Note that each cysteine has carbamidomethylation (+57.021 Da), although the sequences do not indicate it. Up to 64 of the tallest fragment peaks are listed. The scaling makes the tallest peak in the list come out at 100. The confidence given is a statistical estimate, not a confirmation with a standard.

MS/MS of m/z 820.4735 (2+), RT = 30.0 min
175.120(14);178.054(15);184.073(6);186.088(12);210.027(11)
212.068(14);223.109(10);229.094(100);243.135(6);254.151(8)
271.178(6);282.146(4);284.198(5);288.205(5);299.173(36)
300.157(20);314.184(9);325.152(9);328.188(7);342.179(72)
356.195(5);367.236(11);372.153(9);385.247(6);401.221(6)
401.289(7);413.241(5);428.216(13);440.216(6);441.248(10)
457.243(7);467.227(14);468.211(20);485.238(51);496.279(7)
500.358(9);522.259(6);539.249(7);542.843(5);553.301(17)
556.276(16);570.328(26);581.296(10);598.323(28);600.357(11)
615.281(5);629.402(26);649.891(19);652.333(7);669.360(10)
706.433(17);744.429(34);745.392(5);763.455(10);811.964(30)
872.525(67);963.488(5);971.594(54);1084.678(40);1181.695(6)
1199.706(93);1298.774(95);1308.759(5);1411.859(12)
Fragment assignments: y1+ +R (175.120), y2+ +I (288.205), y3+ +I (401.289), y4+ +V (500.358), y5+ +E (629.402), y6+ +D (744.429), y7+ +K (872.525), y8+ +V (971.594), y9+ +L (1084.678), y9++ (542.843), y10+ +D (1199.706), y10++ (600.357), y11+ +V (1298.774), y11++ (649.891), y12+ +I (1411.859), y12++ (706.433), y13++ +N (763.455), b2+ +NN (229.094), b3+ +I (342.179), b4+ +V (441.248), b5+ +D (556.276), b6+ +L (669.360), y2-NH3+ (271.178), y10-H2O+ (1181.695), b2-NH3+ (212.068), b3-NH3+ (325.152), b5-NH3+ (539.249), b6-NH3+ (652.333), a3+ (314.184), precursor-NH3++ (811.964), internal-IVD (328.188)
Call: NNIVDLVKDEVIIR
Confidence in the match: 99%
Next best: none
Modified residues: none | Molecular formula: C72H126N20O23 | Calculated monoisotopic mass: 1638.9305 Da | Precursor mass error: +1.2 ppm | Explained intensity: 67% | Bonds covered: 13 of 13 | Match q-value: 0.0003 | Protein match: DNA-directed RNA polymerase subunit beta' (rpoC, Q1Q127) | Protein positions: 836-849 | Taxon: Kuenenia stuttgartiensis | Neutral mass: 1638.932 Da | Residues the ladder does not order: none

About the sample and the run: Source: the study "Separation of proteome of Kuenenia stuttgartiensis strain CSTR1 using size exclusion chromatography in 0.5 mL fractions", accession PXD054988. Species: Candidatus Kuenenia stuttgartensis. Sample details: run type: fraction series; strain: CSTR1; material: cell extract; extract: size exclusion fraction F3 (0.5 mL); fraction: F3. Cleavage enzyme: trypsin. Fragmentation: HCD; instrument: Orbitrap Fusion.